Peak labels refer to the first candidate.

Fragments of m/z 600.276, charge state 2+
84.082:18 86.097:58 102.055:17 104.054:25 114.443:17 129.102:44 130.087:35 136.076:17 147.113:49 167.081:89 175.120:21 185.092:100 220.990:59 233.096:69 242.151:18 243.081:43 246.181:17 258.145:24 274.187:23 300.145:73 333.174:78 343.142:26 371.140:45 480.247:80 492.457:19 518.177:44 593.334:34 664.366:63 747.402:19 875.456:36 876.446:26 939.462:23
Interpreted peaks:
y1 +K 147.113
y3 +GE 333.174
y4 +F 480.247
y5 +L 593.334
y6 +A 664.366
y9 +GAM(ox) 939.462
y1-H2O 129.102
y1-NH3 130.087
y2-H2O 258.145
y7-CH4SO 747.402
b2-H2O 243.081
b4-H2O 371.140
b5-H2O 518.177
a1 102.055
a2 233.096
immonium K-NH3 84.082
immonium L/I 86.097
immonium M 104.054
Best candidate: EMGAM(ox)ALFGEK
Conf.: firm
Elemental formula: C51H82N12O17S2 | Protein match: Alanine--tRNA ligase (alaS, Q04JW5) | Taxon: Streptococcus pneumoniae | Stretches of unproven order: E1-M2, G3-M5, G9-E10

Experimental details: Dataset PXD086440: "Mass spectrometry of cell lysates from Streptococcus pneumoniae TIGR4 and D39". Organisms in this study: Streptococcus pneumoniae TIGR4 and Streptococcus pneumoniae D39. Sample conditions: strain: TIGR4; genotype: wild type; material: cell lysate; extract: size-exclusion fractions 4-5, >10 kDa, SDS-PAGE band. Protease for the digest: trypsin. Instrument for these spectra: Q Exactive HF.